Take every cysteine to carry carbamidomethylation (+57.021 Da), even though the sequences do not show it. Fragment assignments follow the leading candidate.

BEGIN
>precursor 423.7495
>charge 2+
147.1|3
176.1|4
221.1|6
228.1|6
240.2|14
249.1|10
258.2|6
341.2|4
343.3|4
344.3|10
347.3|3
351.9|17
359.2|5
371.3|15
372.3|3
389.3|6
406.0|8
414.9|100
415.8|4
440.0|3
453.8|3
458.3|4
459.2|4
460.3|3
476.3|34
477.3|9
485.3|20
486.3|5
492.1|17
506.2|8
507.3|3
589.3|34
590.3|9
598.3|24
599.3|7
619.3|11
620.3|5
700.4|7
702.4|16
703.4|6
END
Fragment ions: y1 (147.1), b3-H2O (240.2), b3 (258.2), y6++ (351.9), b4 (371.3), y3 (389.3), precursor-H2O++ (414.9), y4-NH3 (459.2), y4 (476.3), y4 13C (477.3), y5 (589.3), y5 13C (590.3), b7 (700.4), y6 (702.4), y6 13C (703.4)
Candidate: GSLLSELK
Estimated confidence: 99%
Calculated monoisotopic mass: 845.4858 Da; Share of listed intensity explained: 61%; Cleavages seen: 5 of 7; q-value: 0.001; Observed mass: 845.484 Da; Order not shown by the fragments: G1-S2, E6-L7

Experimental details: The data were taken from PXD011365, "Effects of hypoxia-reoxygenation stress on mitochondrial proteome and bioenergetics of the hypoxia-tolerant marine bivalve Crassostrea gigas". Source organism: Magallana gigas. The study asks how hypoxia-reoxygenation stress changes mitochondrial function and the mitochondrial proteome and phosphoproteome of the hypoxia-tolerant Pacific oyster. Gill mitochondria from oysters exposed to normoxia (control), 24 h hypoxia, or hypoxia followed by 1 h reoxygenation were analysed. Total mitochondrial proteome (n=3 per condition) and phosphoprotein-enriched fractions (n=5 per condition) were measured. Sample details: material: gill mitochondria; extract: phosphoprotein-enriched mitochondrial proteins. enzyme=trypsin. Low-resolution MS/MS; allow 0.5 m/z on fragment masses.